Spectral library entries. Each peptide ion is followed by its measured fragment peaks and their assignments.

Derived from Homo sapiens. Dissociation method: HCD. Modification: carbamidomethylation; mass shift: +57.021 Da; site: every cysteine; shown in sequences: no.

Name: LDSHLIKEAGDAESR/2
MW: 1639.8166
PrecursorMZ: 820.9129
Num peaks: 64
101.071 110
102.055 124 imm(E)
109.028 67
110.071 300 imm(H)
120.080 156
129.102 415
137.116 320
175.118 162 y1
185.054 111
187.070 63 internal DA
201.122 62 a2
225.097 265 internal SH
231.060 59
243.025 59
244.091 66 internal AGD
251.149 116 internal HL
262.149 487 y2
338.181 323 internal SHL
425.211 274 a4
435.194 125 b4-H2O
453.207 519 b4
462.228 654 y4
491.585 216
491.920 64
492.248 59
538.297 437 a5
548.277 116 b5-H2O
566.290 881 b5
599.641 64
634.280 222 y6
644.325 62
651.377 64 a6
661.664 66
662.003 243
662.336 230
663.340 254 y12(2+)
679.377 416 b6
680.363 186
688.350 65
688.846 136
698.844 108
705.314 459 y7
706.857 831 y13(2+)
747.852 128
755.873 136
756.366 146
764.368 158 y14(2+)
798.972 380
811.904 182 precursor-H2O(2+)
812.397 262 precursor-NH3(2+)
816.339 59 y8-H2O
834.352 602 y8
834.935 107
877.415 125
918.499 114 b8-H2O
927.968 64
942.429 71
962.449 999 y9
983.981 60
992.485 65
1007.948 117
1075.532 945 y10
1179.593 68 b11
1188.612 371 y11
Probability correct: 99%

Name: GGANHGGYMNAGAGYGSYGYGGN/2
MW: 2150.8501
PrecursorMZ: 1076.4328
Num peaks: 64
133.061 220 y1
136.076 446 imm(Y)
190.082 181 y2
193.097 84 internal GY-CO
221.092 188 internal GY
247.104 421 y3
278.113 144 internal GGY
318.190 120
335.135 162 internal GYGG
401.130 90
410.166 366 y4
419.140 114
431.275 164
437.191 126 b5
449.178 110
467.188 553 y5
500.214 99
510.199 96
514.212 180
528.211 98
532.229 105
545.317 317
551.232 92 b7
628.255 107
630.251 381 y6
646.265 249
714.295 284 b8
717.280 125 y7
730.289 87
741.340 173
742.333 128
745.433 319
759.352 447
774.305 282 y8
845.334 304 b9
862.844 82 b19-H2O(2+)
863.345 117 b19-NH3(2+)
922.407 136
937.363 90 y9
959.375 355 b10
961.525 117
994.388 215 y10
1002.414 162 a11
1008.581 999
1013.387 88 b11-NH3
1030.413 467 b11
1058.532 107
1059.519 225
1067.425 93 precursor-H2O(2+)
1087.440 220 b12
1122.449 138 y12
1130.484 83 a13
1141.451 100 b13-NH3
1145.560 703
1158.475 504 b13
1215.495 248 b14
1350.571 86 a15
1361.540 84 b15-NH3
1378.559 358 b15
1435.580 149 b16
1505.599 86
1522.602 156 b17
1668.660 87 b18-NH3
1685.683 148 b18
Probability correct: 99%